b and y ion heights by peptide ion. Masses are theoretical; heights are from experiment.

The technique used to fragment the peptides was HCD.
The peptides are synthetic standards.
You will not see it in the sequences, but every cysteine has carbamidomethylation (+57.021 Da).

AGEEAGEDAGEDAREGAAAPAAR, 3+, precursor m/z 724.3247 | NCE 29
mz=129.066, I=84, assignment=b2; mz=175.119, I=55, assignment=y1; mz=258.108, I=146, assignment=b3; mz=387.151, I=140, assignment=b4; mz=414.246, I=37, assignment=y4;
mz=458.188, I=62, assignment=b5; mz=520.783, I=151, assignment=y11++; mz=642.818, I=55, assignment=y13++; mz=671.329, I=271, assignment=y14++; mz=706.847, I=221, assignment=y15++;
mz=764.361, I=441, assignment=y16++; mz=828.882, I=149, assignment=y17++; mz=857.393, I=1000, assignment=y18++; mz=879.364, I=68, assignment=b19++; mz=892.912, I=682, assignment=y19++;
mz=957.433, I=207, assignment=y20++

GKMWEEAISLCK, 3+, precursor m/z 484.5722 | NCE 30
mz=147.113, I=66, assignment=y1; mz=186.124, I=77, assignment=b2; mz=254.133, I=34, assignment=y4++; mz=307.143, I=433, assignment=y2; mz=310.675, I=50, assignment=y5++;
mz=316.647, I=7, assignment=b5++; mz=317.164, I=35, assignment=b3; mz=416.687, I=9, assignment=b7++; mz=420.228, I=177, assignment=y3; mz=503.243, I=59, assignment=b4;
mz=507.260, I=1000, assignment=y4; mz=620.344, I=329, assignment=y5; mz=632.286, I=88, assignment=b5; mz=691.381, I=151, assignment=y6; mz=761.329, I=128, assignment=b6;
mz=820.423, I=59, assignment=y7; mz=832.366, I=292, assignment=b7; mz=945.450, I=25, assignment=b8

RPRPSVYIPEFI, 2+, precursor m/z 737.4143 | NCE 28
mz=132.102, I=169, assignment=y1; mz=254.161, I=182, assignment=b2; mz=279.170, I=216, assignment=y2; mz=485.285, I=526, assignment=b8++; mz=505.266, I=522, assignment=y4;
mz=598.333, I=1000, assignment=b10++; mz=671.867, I=456, assignment=b11++; mz=969.563, I=455, assignment=b8

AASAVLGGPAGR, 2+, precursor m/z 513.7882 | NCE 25
mz=143.081, I=47, assignment=b2; mz=175.119, I=8, assignment=y1; mz=230.114, I=51, assignment=b3; mz=232.140, I=17, assignment=y2; mz=301.151, I=147, assignment=b4;
mz=314.182, I=14, assignment=y7++; mz=363.716, I=27, assignment=y8++; mz=399.235, I=5, assignment=y9++; mz=400.219, I=245, assignment=b5; mz=442.751, I=25, assignment=y10++;
mz=457.252, I=202, assignment=y5; mz=478.270, I=3, assignment=y11++; mz=513.303, I=125, assignment=b6; mz=514.273, I=1000, assignment=y6; mz=570.325, I=37, assignment=b7;
mz=627.346, I=745, assignment=b8; mz=627.357, I=745, assignment=y7; mz=726.426, I=213, assignment=y8; mz=795.436, I=5, assignment=b10; mz=797.463, I=54, assignment=y9;
mz=884.495, I=65, assignment=y10

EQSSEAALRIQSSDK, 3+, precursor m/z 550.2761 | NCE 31
mz=147.113, I=74, assignment=y1; mz=258.108, I=46, assignment=b2; mz=262.140, I=40, assignment=y2; mz=349.172, I=21, assignment=y3; mz=417.227, I=41, assignment=y7++;
mz=436.204, I=58, assignment=y4; mz=473.769, I=88, assignment=y8++; mz=509.288, I=212, assignment=y9++; mz=544.807, I=526, assignment=y10++; mz=564.262, I=16, assignment=y5;
mz=609.328, I=318, assignment=y11++; mz=652.844, I=360, assignment=y12++; mz=677.346, I=22, assignment=y6; mz=696.360, I=1000, assignment=y13++; mz=760.389, I=7, assignment=y14++;
mz=833.448, I=17, assignment=y7; mz=946.532, I=21, assignment=y8; mz=1017.569, I=21, assignment=y9; mz=1088.606, I=15, assignment=y10

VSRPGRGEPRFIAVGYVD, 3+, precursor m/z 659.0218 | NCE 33
mz=134.045, I=253, assignment=y1; mz=187.108, I=21, assignment=b2; mz=233.113, I=492, assignment=y2; mz=327.196, I=107, assignment=b6++; mz=343.209, I=119, assignment=b3;
mz=355.706, I=45, assignment=b7++; mz=420.228, I=584, assignment=b8++; mz=546.805, I=44, assignment=b10++; mz=620.339, I=55, assignment=b11++; mz=676.881, I=58, assignment=b12++;
mz=712.399, I=104, assignment=b13++; mz=761.934, I=147, assignment=b14++; mz=790.444, I=860, assignment=b15++; mz=816.928, I=162, assignment=y15++; mz=839.448, I=70, assignment=b8;
mz=871.976, I=1000, assignment=b16++; mz=921.510, I=56, assignment=b17++; mz=1136.610, I=160, assignment=y10

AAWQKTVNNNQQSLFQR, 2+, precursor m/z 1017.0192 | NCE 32
mz=143.081, I=21, assignment=b2; mz=175.119, I=256, assignment=y1; mz=303.178, I=239, assignment=y2; mz=329.161, I=396, assignment=b3; mz=450.240, I=408, assignment=b8++;
mz=450.246, I=408, assignment=y3; mz=457.219, I=328, assignment=b4; mz=563.330, I=182, assignment=y4; mz=585.314, I=126, assignment=b5; mz=650.362, I=394, assignment=y5;
mz=686.362, I=328, assignment=b6; mz=778.421, I=238, assignment=y6; mz=785.430, I=178, assignment=b7; mz=788.913, I=504, assignment=y13++; mz=852.942, I=222, assignment=y14++;
mz=899.473, I=71, assignment=b8; mz=906.479, I=218, assignment=y7; mz=945.982, I=380, assignment=y15++; mz=981.501, I=109, assignment=y16++; mz=1013.516, I=19, assignment=b9;
mz=1020.522, I=277, assignment=y8; mz=1127.559, I=45, assignment=b10; mz=1134.565, I=326, assignment=y9; mz=1248.608, I=1000, assignment=y10; mz=1255.618, I=20, assignment=b11;
mz=1347.676, I=542, assignment=y11; mz=1448.724, I=917, assignment=y12; mz=1576.819, I=296, assignment=y13

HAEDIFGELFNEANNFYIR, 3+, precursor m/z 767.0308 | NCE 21
mz=175.119, I=382, assignment=y1; mz=209.103, I=27, assignment=b2; mz=288.203, I=303, assignment=y2; mz=357.166, I=18, assignment=b6++; mz=385.677, I=52, assignment=b7++;
mz=413.714, I=13, assignment=y6++; mz=449.233, I=29, assignment=y7++; mz=450.198, I=336, assignment=b8++; mz=451.266, I=427, assignment=y3; mz=453.173, I=26, assignment=b4;
mz=506.740, I=511, assignment=b9++; mz=513.754, I=31, assignment=y8++; mz=566.257, I=263, assignment=b5; mz=570.775, I=193, assignment=y9++; mz=580.275, I=288, assignment=b10++;
mz=598.335, I=242, assignment=y4; mz=637.296, I=87, assignment=b11++; mz=644.309, I=258, assignment=y10++; mz=700.852, I=104, assignment=y11++; mz=701.817, I=867, assignment=b12++;
mz=712.378, I=249, assignment=y5; mz=713.325, I=329, assignment=b6; mz=737.336, I=97, assignment=b13++; mz=770.347, I=147, assignment=b7; mz=793.884, I=24, assignment=y13++;
mz=794.357, I=39, assignment=b14++; mz=826.421, I=597, assignment=y6; mz=851.379, I=156, assignment=b15++; mz=867.418, I=13, assignment=y14++; mz=897.458, I=720, assignment=y7;
mz=899.389, I=1000, assignment=b8; mz=924.913, I=326, assignment=b16++; mz=1006.445, I=82, assignment=b17++; mz=1012.473, I=908, assignment=b9; mz=1026.500, I=325, assignment=y8;
mz=1062.987, I=22, assignment=b18++; mz=1140.543, I=502, assignment=y9; mz=1159.542, I=339, assignment=b10; mz=1273.585, I=62, assignment=b11; mz=1287.612, I=213, assignment=y10;
mz=1400.696, I=27, assignment=y11; mz=1402.627, I=41, assignment=b12; mz=1473.664, I=14, assignment=b13; mz=1587.707, I=16, assignment=b14

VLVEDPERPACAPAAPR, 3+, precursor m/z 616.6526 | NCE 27
mz=175.119, I=2, assignment=y1; mz=213.160, I=478, assignment=b2; mz=256.153, I=36, assignment=y5++; mz=272.172, I=5, assignment=y2; mz=291.672, I=3, assignment=y6++;
mz=312.228, I=76, assignment=b3; mz=343.209, I=8, assignment=y3; mz=414.246, I=6, assignment=y4; mz=441.271, I=21, assignment=b4; mz=455.732, I=8, assignment=y9++;
mz=469.751, I=2, assignment=b8++; mz=511.299, I=72, assignment=y5; mz=533.782, I=31, assignment=y10++; mz=556.298, I=21, assignment=b5; mz=582.336, I=12, assignment=y6;
mz=598.304, I=14, assignment=y11++; mz=633.811, I=4, assignment=b11++; mz=646.830, I=855, assignment=y12++; mz=669.330, I=3, assignment=b12++; mz=704.344, I=391, assignment=y13++;
mz=742.366, I=9, assignment=y7; mz=768.865, I=686, assignment=y14++; mz=818.399, I=1000, assignment=y15++; mz=874.941, I=104, assignment=y16++; mz=910.456, I=21, assignment=y9;
mz=938.494, I=4, assignment=b8; mz=1106.584, I=2, assignment=b10; mz=1337.652, I=4, assignment=b12

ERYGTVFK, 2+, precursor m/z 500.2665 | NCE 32
mz=147.113, I=990, assignment=y1; mz=286.151, I=80, assignment=b2; mz=294.181, I=848, assignment=y2; mz=304.145, I=23, assignment=b5++; mz=353.680, I=20, assignment=b6++;
mz=357.695, I=9, assignment=y6++; mz=393.250, I=38, assignment=y3; mz=435.745, I=235, assignment=y7++; mz=449.214, I=14, assignment=b3; mz=494.297, I=14, assignment=y4;
mz=506.236, I=30, assignment=b4; mz=551.319, I=40, assignment=y5; mz=607.283, I=386, assignment=b5; mz=706.352, I=1000, assignment=b6; mz=714.382, I=65, assignment=y6;
mz=853.420, I=421, assignment=b7

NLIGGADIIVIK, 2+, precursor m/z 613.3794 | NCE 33
mz=147.113, I=90, assignment=y1; mz=228.134, I=881, assignment=b2; mz=260.197, I=115, assignment=y2; mz=341.218, I=392, assignment=b3; mz=359.265, I=172, assignment=y3;
mz=472.349, I=108, assignment=y4; mz=499.816, I=21, assignment=y10++; mz=585.433, I=77, assignment=y5; mz=700.460, I=52, assignment=y6; mz=771.497, I=38, assignment=y7;
mz=828.519, I=148, assignment=y8; mz=885.540, I=1000, assignment=y9; mz=998.624, I=590, assignment=y10